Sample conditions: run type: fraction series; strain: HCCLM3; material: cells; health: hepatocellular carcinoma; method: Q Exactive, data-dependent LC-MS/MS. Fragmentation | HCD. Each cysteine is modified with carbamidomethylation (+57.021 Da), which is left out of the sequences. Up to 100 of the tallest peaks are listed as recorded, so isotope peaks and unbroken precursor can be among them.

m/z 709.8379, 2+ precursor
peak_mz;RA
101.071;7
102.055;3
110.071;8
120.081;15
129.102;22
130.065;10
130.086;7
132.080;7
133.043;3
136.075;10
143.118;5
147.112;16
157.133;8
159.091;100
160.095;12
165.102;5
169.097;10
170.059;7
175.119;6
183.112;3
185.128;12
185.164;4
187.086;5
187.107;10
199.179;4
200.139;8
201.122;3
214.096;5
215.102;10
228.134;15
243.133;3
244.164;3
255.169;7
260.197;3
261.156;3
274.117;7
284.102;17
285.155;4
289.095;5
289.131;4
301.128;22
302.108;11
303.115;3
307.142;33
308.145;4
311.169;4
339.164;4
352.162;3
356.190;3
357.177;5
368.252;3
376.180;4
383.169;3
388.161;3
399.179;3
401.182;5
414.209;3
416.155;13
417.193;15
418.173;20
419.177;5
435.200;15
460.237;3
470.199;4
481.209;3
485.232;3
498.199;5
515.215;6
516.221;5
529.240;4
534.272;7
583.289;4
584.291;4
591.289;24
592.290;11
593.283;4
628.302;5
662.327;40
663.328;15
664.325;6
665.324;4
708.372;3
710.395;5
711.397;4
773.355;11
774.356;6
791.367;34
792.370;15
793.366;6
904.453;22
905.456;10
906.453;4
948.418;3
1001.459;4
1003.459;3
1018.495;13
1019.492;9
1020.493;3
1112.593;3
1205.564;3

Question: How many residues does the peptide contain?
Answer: Length: 12 residues.

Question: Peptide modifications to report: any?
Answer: The answer is no.

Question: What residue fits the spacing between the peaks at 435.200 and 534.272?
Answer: The separation is 99.072, consistent with valine (V) at residue mass 99.068.

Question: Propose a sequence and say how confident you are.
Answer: VDWNLEAGVQCK, probability 99%

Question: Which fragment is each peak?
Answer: 147.112 -> y1; 307.142 -> y2; 435.200 -> y3; 534.272 -> y4; 591.289 -> y5; 662.327 -> y6; 791.367 -> y7; 904.453 -> y8; 1018.495 -> y9; 215.102 -> b2; 401.182 -> b3; 628.302 -> b5; 129.102 -> y1-H2O; 130.086 -> y1-NH3; 289.131 -> y2-H2O; 417.193 -> y3-H2O; 418.173 -> y3-NH3; 773.355 -> y7-H2O; 1001.459 -> y9-NH3; 383.169 -> b3-H2O; 498.199 -> b4-NH3; 187.107 -> a2; 200.139 -> internal NL-CO; 228.134 -> internal NL; 243.133 -> internal LE; 285.155 -> internal GVQ; 289.095 -> internal QC; 301.128 -> internal WN; 339.164 -> internal NLE-H2O; 356.190 -> internal AGVQ; 357.177 -> internal NLE; 388.161 -> internal VQC; 414.209 -> internal WNL; 416.155 -> internal DWN; 529.240 -> internal DWNL; 101.071 -> imm(Q); 102.055 -> imm(E); 133.043 -> imm(C(cam)); 159.091 -> imm(W); 160.095 -> imm(W) 13C; 308.145 -> y2 13C; 419.177 -> y3-NH3 13C; 592.290 -> y5 13C; 663.328 -> y6 13C; 774.356 -> y7-H2O 13C; 792.370 -> y7 13C; 793.366 -> y7 13C2; 905.456 -> y8 13C; 906.453 -> y8 13C2; 1019.492 -> y9 13C; 1020.493 -> y9 13C2

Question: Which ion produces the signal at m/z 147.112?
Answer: m/z 147.112 corresponds to y1, i.e. the last residue (K), charge 1+.